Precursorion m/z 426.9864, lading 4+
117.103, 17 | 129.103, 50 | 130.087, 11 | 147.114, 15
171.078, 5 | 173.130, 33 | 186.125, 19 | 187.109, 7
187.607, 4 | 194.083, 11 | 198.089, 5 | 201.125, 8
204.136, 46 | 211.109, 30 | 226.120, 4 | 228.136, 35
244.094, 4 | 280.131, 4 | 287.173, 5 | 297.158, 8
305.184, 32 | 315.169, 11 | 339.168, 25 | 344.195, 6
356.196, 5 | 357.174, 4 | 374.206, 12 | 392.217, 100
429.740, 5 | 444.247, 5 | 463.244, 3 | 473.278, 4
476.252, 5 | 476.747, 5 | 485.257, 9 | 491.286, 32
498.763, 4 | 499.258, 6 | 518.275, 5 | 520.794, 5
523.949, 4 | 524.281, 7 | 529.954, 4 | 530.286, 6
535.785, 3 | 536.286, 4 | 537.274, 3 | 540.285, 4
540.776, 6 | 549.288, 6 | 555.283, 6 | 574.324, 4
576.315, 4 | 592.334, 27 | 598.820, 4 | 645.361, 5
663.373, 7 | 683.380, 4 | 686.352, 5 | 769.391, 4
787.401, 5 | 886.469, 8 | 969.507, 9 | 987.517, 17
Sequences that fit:
1. VQSLKDKNEATVSTGK	99%
Mass error: +6.5 ppm; Matched intensity: 68%; Backbone bonds with an ion: 9 of 15; Protein match: HBS1-like protein (HBS1L, Q9Y450); Observed mass: 1703.916 Da
Peak labels: 147.114: y1, 204.136: y2, 305.184: y3, 392.217: y4, 491.286: y5, 592.334: y6, 663.373: y7, 228.136: b2, 315.169: b3, 129.103: y1-18, 130.087: y1-17, 186.125: y2-18, 187.109: y2-17, 374.206: y4-18, 187.607: y4-18(2+), 473.278: y5-18, 574.324: y6-18, 645.361: y7-18, 211.109: b2-17, 297.158: b3-18, 598.820: b11-18(2+), 287.173: a3, 173.130: int. SL-28, 201.125: int. SL, 244.094: int. NE, 444.247: int. SLKD

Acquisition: Species of origin: Homo sapiens. The protein sample was treated with trypsin for digestion. Frag. method: HCD.